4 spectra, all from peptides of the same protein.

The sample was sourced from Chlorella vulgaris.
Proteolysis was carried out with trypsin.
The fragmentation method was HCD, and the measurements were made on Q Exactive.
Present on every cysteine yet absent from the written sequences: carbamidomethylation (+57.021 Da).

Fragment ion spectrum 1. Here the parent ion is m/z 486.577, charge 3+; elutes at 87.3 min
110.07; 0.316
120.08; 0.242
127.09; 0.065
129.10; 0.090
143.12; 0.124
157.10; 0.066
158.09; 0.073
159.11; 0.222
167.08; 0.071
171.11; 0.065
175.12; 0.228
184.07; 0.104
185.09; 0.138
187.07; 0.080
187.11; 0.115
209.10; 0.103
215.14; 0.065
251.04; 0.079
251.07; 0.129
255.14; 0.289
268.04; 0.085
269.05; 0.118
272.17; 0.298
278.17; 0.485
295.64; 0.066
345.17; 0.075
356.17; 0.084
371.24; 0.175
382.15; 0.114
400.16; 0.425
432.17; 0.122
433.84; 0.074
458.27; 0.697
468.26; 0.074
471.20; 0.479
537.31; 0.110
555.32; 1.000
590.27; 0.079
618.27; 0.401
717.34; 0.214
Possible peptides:
- DFHAFVADPSVPR (prob. 99%)
Peak annotations: 175.12 y1 +R; 272.17 y2 +P; 371.24 y3 +V; 458.27 y4 +S; 555.32 y5 +P; 278.17 y5++; 400.16 b3 +DFH; 471.20 b4 +A; 618.27 b5 +F; 717.34 b6 +V; 158.09 y1-NH3; 255.14 y2-NH3; 537.31 y5-H2O; 382.15 b3-H2O; 590.27 a5; 143.12 int(VA-CO); 157.10 int(PS-CO); 159.11 int(SV-CO); 167.08 int(PS-H2O); 171.11 int(VA); 185.09 int(PS); 187.07 int(AD); 187.11 int(SV); 209.10 int(HA); 356.17 int(FHA); 110.07 immonium H; 120.08 immonium F

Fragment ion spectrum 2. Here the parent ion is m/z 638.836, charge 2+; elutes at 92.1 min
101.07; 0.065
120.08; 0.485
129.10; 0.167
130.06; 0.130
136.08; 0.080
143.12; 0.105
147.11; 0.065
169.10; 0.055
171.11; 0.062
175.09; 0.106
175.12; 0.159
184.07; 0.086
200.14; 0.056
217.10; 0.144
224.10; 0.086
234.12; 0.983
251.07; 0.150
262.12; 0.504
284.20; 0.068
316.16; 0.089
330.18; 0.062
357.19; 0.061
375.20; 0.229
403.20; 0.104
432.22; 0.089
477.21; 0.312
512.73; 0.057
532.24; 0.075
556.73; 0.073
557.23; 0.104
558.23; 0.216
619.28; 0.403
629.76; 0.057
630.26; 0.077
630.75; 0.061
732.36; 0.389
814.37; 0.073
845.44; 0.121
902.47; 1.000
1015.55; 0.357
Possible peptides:
- NFIGLLSENNR (prob. 99%)
Peak annotations: 175.12 y1 +R; 403.20 y3 +NN; 532.24 y4 +E; 619.28 y5 +S; 732.36 y6 +L; 845.44 y7 +L; 902.47 y8 +G; 1015.55 y9 +I; 262.12 b2 +NF; 375.20 b3 +I; 432.22 b4 +G; 357.19 b3-H2O; 234.12 a2; 143.12 int(IG-CO); 171.11 int(IG); 284.20 int(IGL); 120.08 immonium F

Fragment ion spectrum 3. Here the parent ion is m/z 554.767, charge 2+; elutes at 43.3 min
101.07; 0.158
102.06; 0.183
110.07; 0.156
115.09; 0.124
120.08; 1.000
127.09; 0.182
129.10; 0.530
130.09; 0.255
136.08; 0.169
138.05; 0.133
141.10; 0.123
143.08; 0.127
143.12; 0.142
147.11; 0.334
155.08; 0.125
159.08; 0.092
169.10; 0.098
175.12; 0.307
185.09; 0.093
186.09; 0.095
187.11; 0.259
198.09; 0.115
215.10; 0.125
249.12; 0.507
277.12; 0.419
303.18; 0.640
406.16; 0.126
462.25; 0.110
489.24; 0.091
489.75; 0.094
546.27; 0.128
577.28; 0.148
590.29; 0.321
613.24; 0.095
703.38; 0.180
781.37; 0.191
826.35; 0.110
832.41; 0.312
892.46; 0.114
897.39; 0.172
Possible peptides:
- FEEITADQR (prob. 99%)
Peak annotations: 175.12 y1 +R; 303.18 y2 +Q; 489.24 y4 +AD; 590.29 y5 +T; 703.38 y6 +I; 832.41 y7 +E; 277.12 b2 +FE; 406.16 b3 +E; 249.12 a2; 101.07 immonium Q; 102.06 immonium E; 120.08 immonium F

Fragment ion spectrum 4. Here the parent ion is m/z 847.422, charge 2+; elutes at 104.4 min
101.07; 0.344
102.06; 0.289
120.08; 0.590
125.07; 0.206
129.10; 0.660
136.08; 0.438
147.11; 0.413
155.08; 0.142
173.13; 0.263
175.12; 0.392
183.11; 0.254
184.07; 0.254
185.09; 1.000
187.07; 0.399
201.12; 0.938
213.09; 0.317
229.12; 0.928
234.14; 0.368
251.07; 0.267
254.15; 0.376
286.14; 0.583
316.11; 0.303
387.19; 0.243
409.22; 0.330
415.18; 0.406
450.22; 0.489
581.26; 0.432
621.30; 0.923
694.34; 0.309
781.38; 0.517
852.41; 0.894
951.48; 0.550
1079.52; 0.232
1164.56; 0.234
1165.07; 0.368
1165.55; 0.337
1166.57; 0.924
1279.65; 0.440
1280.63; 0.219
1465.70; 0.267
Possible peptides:
- VEGELSQVASLMSESK (prob. 99%)
Peak annotations: 147.11 y1 +K; 234.14 y2 +S; 450.22 y4 +SE; 581.26 y5 +M; 694.34 y6 +L; 781.38 y7 +S; 852.41 y8 +A; 951.48 y9 +V; 1166.57 y11 +SQ; 1279.65 y12 +L; 1465.70 y14 +GE; 229.12 b2 +VE; 286.14 b3 +G; 415.18 b4 +E; 129.10 y1-H2O; 201.12 a2; 387.19 a4; 187.07 int(EG); 316.11 int(EGE); 101.07 immonium Q; 102.06 immonium E

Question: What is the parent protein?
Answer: ATP synthase subunit O, mitochondrial (D9Q98_000578, A0A9D4TYM1).

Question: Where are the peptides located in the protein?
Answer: VEGELSQVASLMSESK (62-77), DFHAFVADPSVPR (78-90), NFIGLLSENNR (112-122), FEEITADQR (133-141).

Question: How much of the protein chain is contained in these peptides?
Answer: 22% of the sequence (49 out of 218 residues).